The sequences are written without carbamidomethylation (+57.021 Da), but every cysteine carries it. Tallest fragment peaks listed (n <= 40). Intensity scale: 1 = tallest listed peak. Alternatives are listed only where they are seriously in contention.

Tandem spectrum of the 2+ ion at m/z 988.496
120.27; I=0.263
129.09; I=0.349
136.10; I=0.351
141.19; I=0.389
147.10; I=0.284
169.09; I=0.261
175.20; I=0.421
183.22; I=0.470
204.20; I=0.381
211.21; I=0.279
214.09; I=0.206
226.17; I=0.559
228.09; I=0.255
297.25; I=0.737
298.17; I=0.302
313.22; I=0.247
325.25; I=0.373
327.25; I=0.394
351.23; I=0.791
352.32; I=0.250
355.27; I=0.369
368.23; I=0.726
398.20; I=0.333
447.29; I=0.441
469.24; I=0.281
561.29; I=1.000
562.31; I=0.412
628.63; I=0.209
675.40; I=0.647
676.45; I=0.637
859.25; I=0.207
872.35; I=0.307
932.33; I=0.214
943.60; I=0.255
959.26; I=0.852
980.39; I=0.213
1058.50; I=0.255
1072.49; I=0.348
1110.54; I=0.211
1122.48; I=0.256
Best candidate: APQATGESLDM[Oxidation]AINPIFGK [99%]
Chemical formula: C86H138N22O29S | Calculated mass: 1974.9721 Da | Matched intensity: 43% | Bonds covered: 8 of 18 | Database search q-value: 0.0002 | Taxon: Salmonella phage | Precursor neutral mass: 1974.977 Da | Residues whose order the peaks leave open: A1-P2, G6-I13, N14-I16
Fragment annotation: 147.10 -> y1, 204.20 -> y2, 351.23 -> y3, 675.40 -> y6, 169.09 -> b2, 297.25 -> b3, 368.23 -> b4, 469.24 -> b5, 129.09 -> y1-H2O, 447.29 -> y4-NH3, 141.19 -> a2, 561.29 -> y5 or y10^2+, 120.27 -> imm F, 352.32 -> y3 13C

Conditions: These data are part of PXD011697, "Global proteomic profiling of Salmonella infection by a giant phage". Sample organism: Salmonella phage SPN3US. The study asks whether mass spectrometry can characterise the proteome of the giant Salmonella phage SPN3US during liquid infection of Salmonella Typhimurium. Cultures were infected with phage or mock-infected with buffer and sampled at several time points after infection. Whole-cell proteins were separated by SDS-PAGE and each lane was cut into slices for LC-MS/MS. The sample: material: cells; medium: M9CA medium with glucose. The protein sample was treated with trypsin for digestion. Spectra were acquired on Orbitrap Fusion Lumos. Fragment masses are of low resolution, good to about 0.5 m/z.